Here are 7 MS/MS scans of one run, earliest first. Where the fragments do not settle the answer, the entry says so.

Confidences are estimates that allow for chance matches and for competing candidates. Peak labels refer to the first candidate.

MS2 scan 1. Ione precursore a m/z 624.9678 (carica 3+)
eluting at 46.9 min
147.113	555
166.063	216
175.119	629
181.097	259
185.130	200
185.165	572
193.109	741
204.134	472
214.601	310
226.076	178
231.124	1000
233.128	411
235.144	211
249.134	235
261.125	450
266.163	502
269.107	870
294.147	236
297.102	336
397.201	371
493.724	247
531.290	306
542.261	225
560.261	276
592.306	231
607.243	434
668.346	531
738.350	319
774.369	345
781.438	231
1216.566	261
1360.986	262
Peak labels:
m/z 175.119: y1 +R
m/z 531.290: y4 +EVQ
m/z 668.346: y5 +H
m/z 781.438: y6 +I
m/z 738.350: y12^2
m/z 266.163: b2 +KH
m/z 397.201: b3 +M
m/z 249.134: b2-NH3
Leading candidate: KHMPYTDAM[Oxidation]IHEVQR with an M+1 precursor
Match confidence: 85%
Calculated mass: 1870.8818 Da; Share of listed intensity explained: 25%; Cleavages seen: 6 of 14; Observed mass: 1871.882 Da (M+1 peak); Order not shown by the fragments: K1-H2, P4-M9, E12-Q14

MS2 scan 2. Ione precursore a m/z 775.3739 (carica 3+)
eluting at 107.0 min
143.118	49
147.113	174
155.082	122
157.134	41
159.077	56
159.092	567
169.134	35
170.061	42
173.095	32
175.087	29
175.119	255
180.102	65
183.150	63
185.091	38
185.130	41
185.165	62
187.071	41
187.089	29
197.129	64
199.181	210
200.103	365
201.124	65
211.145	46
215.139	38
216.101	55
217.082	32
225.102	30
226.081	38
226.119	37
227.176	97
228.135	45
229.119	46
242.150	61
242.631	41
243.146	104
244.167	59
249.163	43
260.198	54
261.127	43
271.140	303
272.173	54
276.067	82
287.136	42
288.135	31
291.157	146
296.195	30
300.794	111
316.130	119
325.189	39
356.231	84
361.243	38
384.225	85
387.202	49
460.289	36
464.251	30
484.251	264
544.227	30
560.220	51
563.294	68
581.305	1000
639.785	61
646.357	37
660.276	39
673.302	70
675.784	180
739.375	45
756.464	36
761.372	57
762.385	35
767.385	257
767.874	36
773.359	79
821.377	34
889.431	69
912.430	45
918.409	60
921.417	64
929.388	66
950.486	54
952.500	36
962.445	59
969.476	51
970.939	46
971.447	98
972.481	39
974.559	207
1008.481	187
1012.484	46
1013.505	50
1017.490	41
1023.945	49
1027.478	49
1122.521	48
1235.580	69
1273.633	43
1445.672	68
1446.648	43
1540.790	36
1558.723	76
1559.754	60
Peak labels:
m/z 147.113: y1 +K
m/z 260.198: y2 +I
m/z 361.243: y3 +T
m/z 974.559: y9
m/z 921.417: y16^2
m/z 970.939: y17^2 +V
m/z 1027.478: y18^2 +I
m/z 200.103: b3 +AGA
m/z 271.140: b4 +A
m/z 384.225: b5 +I
m/z 675.784: b13^2
m/z 918.409: b18^2
m/z 962.445: y17-NH3^2
m/z 1023.945: b20-H2O^2
m/z 243.146: a4
m/z 356.231: a5
m/z 971.447: y17^2 iso1
Leading candidate: AGAAIVGVNC[Carbamidomethyl]HFDPSTSLQTIK with a calcium ion in place of two protons (+37.947 Da); the site is not settled
Match confidence: 40%
Observed mass: 2323.100 Da

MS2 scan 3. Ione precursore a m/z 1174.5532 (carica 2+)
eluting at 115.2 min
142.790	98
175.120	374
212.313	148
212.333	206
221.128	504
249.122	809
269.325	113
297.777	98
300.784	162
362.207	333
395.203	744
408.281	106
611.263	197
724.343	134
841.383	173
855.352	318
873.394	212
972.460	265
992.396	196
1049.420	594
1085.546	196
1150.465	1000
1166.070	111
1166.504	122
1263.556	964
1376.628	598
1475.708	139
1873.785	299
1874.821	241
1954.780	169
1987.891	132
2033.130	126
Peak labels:
m/z 175.120: y1 +R
m/z 395.203: y3 +GY
m/z 855.352: y7
m/z 992.396: y8 +H
m/z 1049.420: y9 +G
m/z 1150.465: y10 +T
m/z 1263.556: y11 +I
m/z 1376.628: y12 +I
m/z 1475.708: y13 +V
m/z 1873.785: y17
m/z 249.122: b2 +TF
m/z 362.207: b3 +L
m/z 873.394: b8
m/z 972.460: b9 +V
m/z 1085.546: b10 +I
m/z 221.128: a2
Leading candidate: TFLLD[Dehydrated]GDEVIITGHC[Carbamidomethyl]QGDGYR
Match confidence: 40%
Could also be: TFLLDGD[Dehydrated]EVIITGHC[Carbamidomethyl]QGDGYR (confidence 40%); TFLLDGDE[Dehydrated]VIITGHC[Carbamidomethyl]QGDGYR (confidence 10%)
Same sequence; the site is what is uncertain.
Protein's organism: Rattus norvegicus; Observed mass: 2347.092 Da

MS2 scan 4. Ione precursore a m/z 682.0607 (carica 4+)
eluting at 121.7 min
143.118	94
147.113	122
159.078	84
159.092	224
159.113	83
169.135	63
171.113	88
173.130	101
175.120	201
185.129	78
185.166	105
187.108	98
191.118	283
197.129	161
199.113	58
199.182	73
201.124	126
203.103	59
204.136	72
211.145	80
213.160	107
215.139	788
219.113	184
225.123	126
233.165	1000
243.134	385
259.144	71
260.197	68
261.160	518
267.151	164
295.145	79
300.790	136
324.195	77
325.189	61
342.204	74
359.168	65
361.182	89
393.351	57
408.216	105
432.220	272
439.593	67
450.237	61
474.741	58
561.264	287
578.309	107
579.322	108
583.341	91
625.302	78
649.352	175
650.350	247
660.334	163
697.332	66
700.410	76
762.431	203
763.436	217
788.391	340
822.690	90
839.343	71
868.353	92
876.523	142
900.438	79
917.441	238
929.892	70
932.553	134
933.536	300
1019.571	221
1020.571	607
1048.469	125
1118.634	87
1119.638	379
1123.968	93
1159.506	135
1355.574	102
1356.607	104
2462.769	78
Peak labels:
m/z 175.120: y1 +R
m/z 361.182: y3 +GE
m/z 432.220: y4 +A
m/z 561.264: y5 +E
m/z 660.334: y6 +V
m/z 788.391: y8 +GA
m/z 917.441: y9 +E
m/z 1048.469: y10 +M
m/z 1355.574: y13 +SGY
m/z 259.144: b2-H2O
m/z 159.092: immonium W
Leading candidate: IYFAGTETATQWSGYMEGAVEAGER with an M+1 precursor
Match confidence: 85%
Could also be: IYFAGTETATQ[Deamidated]WSGYMEGAVEAGER (confidence 5%)
Deamidation and a 13C precursor both add about 1 Da.
Calculated mass: 2723.2173 Da; Share of listed intensity explained: 17%; Cleavages seen: 9 of 24; Protein's organism: Rattus norvegicus; Observed mass: 2724.214 Da (M+1 peak); Order not shown by the fragments: I1-W12, S13-Y15, G18-A19, G23-E24

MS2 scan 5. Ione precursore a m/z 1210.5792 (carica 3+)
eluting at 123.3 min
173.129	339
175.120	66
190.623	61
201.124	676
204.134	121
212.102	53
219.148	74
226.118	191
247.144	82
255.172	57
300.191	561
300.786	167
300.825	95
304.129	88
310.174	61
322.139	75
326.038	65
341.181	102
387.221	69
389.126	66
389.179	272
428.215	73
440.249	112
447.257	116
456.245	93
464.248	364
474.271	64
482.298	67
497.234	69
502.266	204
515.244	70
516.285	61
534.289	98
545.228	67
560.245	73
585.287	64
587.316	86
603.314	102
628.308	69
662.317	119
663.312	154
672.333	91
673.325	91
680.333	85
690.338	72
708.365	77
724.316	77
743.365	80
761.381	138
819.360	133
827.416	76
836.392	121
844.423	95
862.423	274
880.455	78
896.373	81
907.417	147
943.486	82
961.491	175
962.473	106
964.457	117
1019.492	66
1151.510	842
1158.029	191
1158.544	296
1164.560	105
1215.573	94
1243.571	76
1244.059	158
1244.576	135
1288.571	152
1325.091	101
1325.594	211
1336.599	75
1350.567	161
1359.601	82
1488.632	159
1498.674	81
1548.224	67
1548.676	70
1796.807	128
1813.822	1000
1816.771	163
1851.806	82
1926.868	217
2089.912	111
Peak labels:
m/z 204.134: y2 +GK
m/z 464.248: y4 +PY
m/z 1151.510: y11
m/z 1288.571: y12 +H
m/z 1359.601: y13 +A
m/z 1488.632: y14 +E
m/z 1813.822: y17 +PLD
m/z 907.417: y17^2
m/z 1926.868: y18 +L
m/z 1158.029: y21^2 +PQY
m/z 1243.571: y23^2 +GN
m/z 1325.091: y24^2 +Y
m/z 201.124: b2 +SL
m/z 300.191: b3 +V
m/z 447.257: b4 +F
m/z 534.289: b5 +S
m/z 708.365: b7 +SS
m/z 880.455: b9 +AT
m/z 662.317: y6-NH3
m/z 1796.807: y17-NH3
m/z 516.285: b5-H2O
m/z 603.314: b6-H2O
m/z 690.338: b7-H2O
m/z 761.381: b8-H2O
m/z 862.423: b9-H2O
m/z 961.491: b10-H2O
m/z 173.129: a2
m/z 212.102: int. NP
m/z 219.148: int. VF-CO
m/z 226.118: int. PQ
m/z 247.144: int. VF
m/z 304.129: int. FSS-H2O
m/z 322.139: int. FSS
m/z 389.179: int. PQY
m/z 502.266: int. PQYL
m/z 663.312: int. PLDEAH
m/z 1325.594: y24^2 iso1
Leading candidate: SLVFSSSATVYGNPQYLPLDEAHPTGGC[Carbamidomethyl]TNPYGK with an M+2 precursor
Match confidence: 70%
Could also be: SLVFSSSATVYGN[Deamidated]PQYLPLDEAHPTGGC[Carbamidomethyl]TNPYGK with an M+1 precursor (confidence 25%)
Deamidation and a 13C precursor both add about 1 Da.
Protein's organism: Rattus norvegicus; Observed mass: 3628.716 Da (M+2 peak)

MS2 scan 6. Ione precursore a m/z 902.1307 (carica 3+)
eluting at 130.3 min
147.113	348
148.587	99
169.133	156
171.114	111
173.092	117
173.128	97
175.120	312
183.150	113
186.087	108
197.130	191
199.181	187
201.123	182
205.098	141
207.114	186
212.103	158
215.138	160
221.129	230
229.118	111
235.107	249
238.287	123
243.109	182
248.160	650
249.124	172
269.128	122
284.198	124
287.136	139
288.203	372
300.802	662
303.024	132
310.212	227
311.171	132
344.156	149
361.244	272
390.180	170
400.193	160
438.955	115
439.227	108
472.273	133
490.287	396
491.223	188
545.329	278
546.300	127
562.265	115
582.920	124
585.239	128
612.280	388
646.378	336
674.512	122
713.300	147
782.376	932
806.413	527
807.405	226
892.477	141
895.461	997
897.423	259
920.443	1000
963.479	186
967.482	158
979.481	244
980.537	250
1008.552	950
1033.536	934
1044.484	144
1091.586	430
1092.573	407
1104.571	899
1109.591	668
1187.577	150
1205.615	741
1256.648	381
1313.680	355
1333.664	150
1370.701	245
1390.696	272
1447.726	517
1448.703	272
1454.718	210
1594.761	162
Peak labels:
m/z 147.113: y1 +K
m/z 248.160: y2 +T
m/z 361.244: y3 +L
m/z 490.287: y4 +E
m/z 646.378: y6 +GV
m/z 806.413: y7 +C[Carbamidomethyl]
m/z 920.443: y8 +N
m/z 1033.536: y9 +L
m/z 1104.571: y10 +A
m/z 1205.615: y11 +T
m/z 1333.664: y12 +Q
m/z 1390.696: y13 +G
m/z 1447.726: y14 +G
m/z 1594.761: y15 +F
m/z 400.193: b3 +NER
m/z 249.124: b4^2 +P
m/z 612.280: b5 +D
m/z 782.376: b7 +GI
m/z 895.461: b8 +L
m/z 1008.552: b9 +L
m/z 1109.591: b10 +T
m/z 1256.648: b11 +F
m/z 1313.680: b12 +G
m/z 1370.701: b13 +G
m/z 892.477: b17^2
m/z 472.273: y4-H2O
m/z 439.227: b8-H2O^2
m/z 1091.586: b10-H2O
m/z 1092.573: b10-NH3
m/z 546.300: b10-H2O^2
m/z 171.114: int. GI
m/z 173.092: int. TA
m/z 186.087: int. GQ
m/z 201.123: int. VE-CO
m/z 205.098: int. FG
m/z 215.138: int. LT
m/z 229.118: int. VE
m/z 243.109: int. GGQ
m/z 284.198: int. GIL
m/z 287.136: int. GQT
m/z 344.156: int. GGQT
Leading candidate: NERPDGILLTFGGQTALNC[Carbamidomethyl]GVELTK with an M+1 precursor
Match confidence: 99%
Calculated mass: 2702.3698 Da; Share of listed intensity explained: 68%; Cleavages seen: 20 of 24; Protein's organism: Rattus norvegicus; Observed mass: 2703.370 Da (M+1 peak); Order not shown by the fragments: N1-R3, G6-I7, G20-V21

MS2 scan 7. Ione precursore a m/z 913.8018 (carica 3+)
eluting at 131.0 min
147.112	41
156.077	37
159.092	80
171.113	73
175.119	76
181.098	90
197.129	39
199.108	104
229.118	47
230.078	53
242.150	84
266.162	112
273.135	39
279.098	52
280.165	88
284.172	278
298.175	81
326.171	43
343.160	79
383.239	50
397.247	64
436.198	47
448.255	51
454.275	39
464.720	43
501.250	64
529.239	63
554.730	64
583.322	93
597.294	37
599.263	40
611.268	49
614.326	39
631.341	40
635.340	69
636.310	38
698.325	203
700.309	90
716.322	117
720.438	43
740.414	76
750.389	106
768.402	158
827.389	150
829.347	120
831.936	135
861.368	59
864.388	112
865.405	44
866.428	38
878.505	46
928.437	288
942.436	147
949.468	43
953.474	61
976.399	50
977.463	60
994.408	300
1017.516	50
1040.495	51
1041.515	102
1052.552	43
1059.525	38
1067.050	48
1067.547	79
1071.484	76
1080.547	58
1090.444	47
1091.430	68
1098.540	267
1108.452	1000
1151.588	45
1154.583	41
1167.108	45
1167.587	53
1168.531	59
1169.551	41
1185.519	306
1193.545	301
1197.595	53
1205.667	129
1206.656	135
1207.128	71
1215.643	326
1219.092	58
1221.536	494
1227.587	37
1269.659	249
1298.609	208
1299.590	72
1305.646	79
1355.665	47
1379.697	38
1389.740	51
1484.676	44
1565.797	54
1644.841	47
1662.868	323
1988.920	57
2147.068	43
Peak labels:
m/z 175.119: y1 +R
m/z 1059.525: y9
m/z 1269.659: y11 +PI
m/z 635.340: y11^2
m/z 242.150: b2 +LQ
m/z 1041.515: y9-H2O
m/z 1205.667: y11-CH4SO
m/z 159.092: immonium W
Leading candidate: LQEATEGGIWIDGVPITDM[Oxidation]GLHTLR with an M+1 precursor
Match confidence: 35%
Observed mass: 2738.384 Da (M+1 peak)

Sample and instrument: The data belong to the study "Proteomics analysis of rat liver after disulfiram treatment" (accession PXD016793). This sample is of Rattus norvegicus origin. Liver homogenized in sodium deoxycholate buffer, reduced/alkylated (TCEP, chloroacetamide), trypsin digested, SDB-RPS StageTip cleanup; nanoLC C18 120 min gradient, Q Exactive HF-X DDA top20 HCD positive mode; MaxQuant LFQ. Sample details: strain: Sprague-Dawley; material: liver; treatment: none (standard diet alone); dose: 0 mg/kg body weight; medium: standard diet; time: 12 weeks. Protease: trypsin. Peptides were fragmented with HCD.